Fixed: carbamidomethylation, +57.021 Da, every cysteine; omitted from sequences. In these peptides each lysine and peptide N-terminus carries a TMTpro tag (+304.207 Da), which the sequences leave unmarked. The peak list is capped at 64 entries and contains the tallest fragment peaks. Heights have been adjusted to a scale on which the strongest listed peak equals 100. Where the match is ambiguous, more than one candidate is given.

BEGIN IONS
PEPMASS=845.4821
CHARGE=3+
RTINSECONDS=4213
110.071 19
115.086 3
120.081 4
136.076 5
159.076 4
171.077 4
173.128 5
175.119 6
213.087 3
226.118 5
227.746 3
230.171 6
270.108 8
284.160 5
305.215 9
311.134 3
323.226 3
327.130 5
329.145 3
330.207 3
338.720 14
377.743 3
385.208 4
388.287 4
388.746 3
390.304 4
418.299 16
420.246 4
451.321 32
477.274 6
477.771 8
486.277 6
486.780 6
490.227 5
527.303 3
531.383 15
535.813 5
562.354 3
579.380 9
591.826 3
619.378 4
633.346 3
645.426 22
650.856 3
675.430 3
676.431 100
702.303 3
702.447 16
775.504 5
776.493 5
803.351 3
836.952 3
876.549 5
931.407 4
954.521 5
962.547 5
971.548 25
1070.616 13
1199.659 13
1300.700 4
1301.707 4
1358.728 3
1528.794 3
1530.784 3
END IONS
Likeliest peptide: LLNGPGDVETGTSITVPQK 99%
Formula: C99[13C]14H190N24[15N]4O36; Error: -0.2 ppm; Matched intensity: 66%; Bond coverage: 13 of 18; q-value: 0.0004; Species: Homo sapiens; Observed mass: 2533.424 Da
Ions assigned: 451.321 y1 +K; 579.380 y2 +Q; 676.431 y3 +P; 338.720 y3^2+; 775.504 y4 +V; 876.549 y5 +T; 418.299 b1 +L; 531.383 b2 +L; 645.426 b3 +N; 702.447 b4 +G; 971.548 b7 +PGD; 1070.616 b8 +V; 1199.659 b9 +E; 1300.700 b10 +T; 562.354 y2-NH3; 330.207 y3-NH3^2+; 954.521 b7-NH3; 1528.794 b13-NH3; 390.304 a1; 159.076 TG internal; 226.118 PQ internal; 270.108 PGD internal; 327.130 GPGD internal; 305.215 cleaved tag; 1301.707 b10 iso1

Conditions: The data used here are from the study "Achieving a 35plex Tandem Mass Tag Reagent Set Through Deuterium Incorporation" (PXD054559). The material is from Homo sapiens. Recorded for this sample: material: cells. Protease: trypsin. Fragmented using HCD.